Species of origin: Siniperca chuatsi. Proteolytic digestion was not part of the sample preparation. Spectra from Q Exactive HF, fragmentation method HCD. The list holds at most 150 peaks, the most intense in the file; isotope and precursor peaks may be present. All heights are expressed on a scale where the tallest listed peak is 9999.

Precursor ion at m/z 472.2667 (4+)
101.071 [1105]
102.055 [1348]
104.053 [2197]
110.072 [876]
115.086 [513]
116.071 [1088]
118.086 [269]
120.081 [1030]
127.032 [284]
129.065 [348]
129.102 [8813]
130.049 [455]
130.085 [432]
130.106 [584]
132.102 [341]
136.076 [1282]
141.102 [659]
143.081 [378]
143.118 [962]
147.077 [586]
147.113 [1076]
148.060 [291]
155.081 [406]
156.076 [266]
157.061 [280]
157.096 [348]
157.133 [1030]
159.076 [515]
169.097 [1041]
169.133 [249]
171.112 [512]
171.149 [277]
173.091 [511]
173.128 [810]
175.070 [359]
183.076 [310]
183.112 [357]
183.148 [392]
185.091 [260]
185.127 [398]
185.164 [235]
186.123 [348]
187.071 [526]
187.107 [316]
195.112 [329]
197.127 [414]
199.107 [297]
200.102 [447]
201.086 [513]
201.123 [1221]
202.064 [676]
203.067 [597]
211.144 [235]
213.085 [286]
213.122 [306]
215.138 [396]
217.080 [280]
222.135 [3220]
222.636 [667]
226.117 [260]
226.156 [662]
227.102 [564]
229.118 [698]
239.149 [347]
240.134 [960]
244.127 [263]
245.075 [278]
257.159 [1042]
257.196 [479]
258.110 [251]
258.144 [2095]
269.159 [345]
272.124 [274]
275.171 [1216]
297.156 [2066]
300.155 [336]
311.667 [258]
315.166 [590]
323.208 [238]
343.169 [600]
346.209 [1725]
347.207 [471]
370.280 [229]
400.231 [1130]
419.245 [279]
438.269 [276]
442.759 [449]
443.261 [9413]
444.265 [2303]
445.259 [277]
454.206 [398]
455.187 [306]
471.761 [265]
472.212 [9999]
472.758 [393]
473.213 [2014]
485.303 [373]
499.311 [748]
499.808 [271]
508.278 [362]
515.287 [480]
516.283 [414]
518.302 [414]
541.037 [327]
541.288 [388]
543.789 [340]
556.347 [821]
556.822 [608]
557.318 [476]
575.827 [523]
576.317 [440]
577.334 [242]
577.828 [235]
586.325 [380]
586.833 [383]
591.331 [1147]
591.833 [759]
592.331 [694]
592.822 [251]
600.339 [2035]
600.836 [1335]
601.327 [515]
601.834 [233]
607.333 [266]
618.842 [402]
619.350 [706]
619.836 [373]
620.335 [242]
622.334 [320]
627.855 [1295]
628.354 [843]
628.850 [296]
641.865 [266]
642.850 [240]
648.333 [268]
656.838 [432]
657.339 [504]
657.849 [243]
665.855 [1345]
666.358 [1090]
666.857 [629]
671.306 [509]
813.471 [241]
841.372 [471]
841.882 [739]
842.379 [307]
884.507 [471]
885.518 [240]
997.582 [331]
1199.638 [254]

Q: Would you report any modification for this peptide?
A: No, none.

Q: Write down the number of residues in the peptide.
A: Residues: 17.

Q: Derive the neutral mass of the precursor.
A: Take the m/z, subtract 1.00728, multiply what remains by 4, and you get 1885.038 Da.

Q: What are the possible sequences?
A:
1. KKLEKGEAIDSMIPAQK, probability 99%

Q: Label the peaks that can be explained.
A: 147.113 y1+, 275.171 y2+, 346.209 y3+, 443.261 y4+, 222.135 y4++, 556.347 y5+, 257.196 b2+, 129.102 b2++, 370.280 b3+, 813.471 b7+, 442.759 b8++, 499.311 b9++, 556.822 b10++, 600.339 b11++, 665.855 b12++, 130.085 y1-NH3+, 257.159 y2-H2O+, 258.144 y2-NH3+, 591.331 b11-H2O++, 657.339 b12-NH3++, 141.102 internal PA-CO, 157.133 internal AI-CO, 159.076 internal GE-CO, 169.097 internal PA, 173.091 internal EA-CO, 175.070 internal DS-CO, 183.076 internal EA-H2O, 183.148 internal IP-CO, 185.127 internal AI, 186.123 internal KG, 187.071 internal GE, 200.102 internal AQ, 201.086 internal EA, 201.123 internal ID-CO, 203.067 internal DS, 211.144 internal IP, 229.118 internal ID, 258.110 internal GEA, 297.156 internal PAQ, 300.155 internal AID, 315.166 internal EKG, 101.071 immonium Q, 102.055 immonium E, 104.053 immonium M, 222.636 y4++ 13C, 444.265 y4+ 13C, 499.808 b9++ 13C, 557.318 b10++ 13C, 591.833 b11-H2O++ 13C, 592.331 b11-H2O++ 13C2, 600.836 b11++ 13C, 666.358 b12++ 13C, 666.857 b12++ 13C2

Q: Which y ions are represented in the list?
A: y1, y2, y3, y4 and y5.

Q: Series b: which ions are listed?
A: b2, b3, b7, b8, b9, b10, b11 and b12.

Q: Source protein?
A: creatine kinase (C7ASM1), residues 365 to 381.